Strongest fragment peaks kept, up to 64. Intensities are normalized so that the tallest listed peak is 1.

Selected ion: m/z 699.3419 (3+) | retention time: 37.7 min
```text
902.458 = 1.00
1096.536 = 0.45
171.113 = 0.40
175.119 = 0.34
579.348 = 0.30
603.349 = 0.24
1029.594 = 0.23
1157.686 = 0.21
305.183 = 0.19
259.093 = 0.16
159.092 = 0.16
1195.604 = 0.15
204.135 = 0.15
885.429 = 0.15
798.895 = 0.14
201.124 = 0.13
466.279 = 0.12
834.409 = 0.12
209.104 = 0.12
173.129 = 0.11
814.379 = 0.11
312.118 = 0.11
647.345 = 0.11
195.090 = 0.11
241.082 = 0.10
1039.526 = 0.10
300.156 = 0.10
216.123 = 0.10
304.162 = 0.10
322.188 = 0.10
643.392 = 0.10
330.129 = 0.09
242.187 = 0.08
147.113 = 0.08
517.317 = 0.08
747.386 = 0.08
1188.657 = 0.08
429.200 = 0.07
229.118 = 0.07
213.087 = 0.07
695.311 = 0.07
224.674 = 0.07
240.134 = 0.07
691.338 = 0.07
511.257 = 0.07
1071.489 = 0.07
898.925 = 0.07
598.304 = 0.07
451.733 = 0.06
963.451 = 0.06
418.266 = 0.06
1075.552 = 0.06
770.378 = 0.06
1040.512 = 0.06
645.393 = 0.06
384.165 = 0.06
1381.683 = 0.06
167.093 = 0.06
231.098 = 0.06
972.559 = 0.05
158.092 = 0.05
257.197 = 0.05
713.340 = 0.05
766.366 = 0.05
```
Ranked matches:
  AVEEAGGTWVGHPSDTVIDR	0.99
Monoisotopic mass: 2094.9970 Da
Share of listed intensity explained: 59%
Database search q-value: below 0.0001
Neutral mass: 2095.004 Da
Ions assigned: 175.119 y1; 603.349 y5; 902.458 y8; 451.733 y8 2+; 1039.526 y9; 1096.536 y10; 1195.604 y11; 598.304 y11 2+; 1381.683 y12; 691.338 y12 2+; 770.378 y14 2+; 798.895 y15 2+; 834.409 y16 2+; 898.925 y17 2+; 963.451 y18 2+; 171.113 b2; 300.156 b3; 429.200 b4; 158.092 y1-NH3; 885.429 y8-NH3; 511.257 y9-H2O 2+; 173.129 internal TV-CO; 201.124 internal TV; 229.118 internal VE; 231.098 internal EE-CO; 241.082 internal EE-H2O; 259.093 internal EE; 312.118 internal EEA-H2O; 330.129 internal EEA; 159.092 imm(W)
Probable second peptide in the scan: IKKGDLVQVITGK [z=2] - 147.113 y1; 204.135 y2; 242.187 b2; 305.183 y3; 418.266 y4; 645.393 y6; 1029.594 y10; 1157.686 y11

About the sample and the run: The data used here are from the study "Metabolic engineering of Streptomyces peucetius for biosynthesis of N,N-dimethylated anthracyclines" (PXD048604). The sample originates from Streptomyces peucetius subsp. caesius. Proteolysis was carried out with trypsin. Fragmentation: HCD; instrument: Q Exactive HF.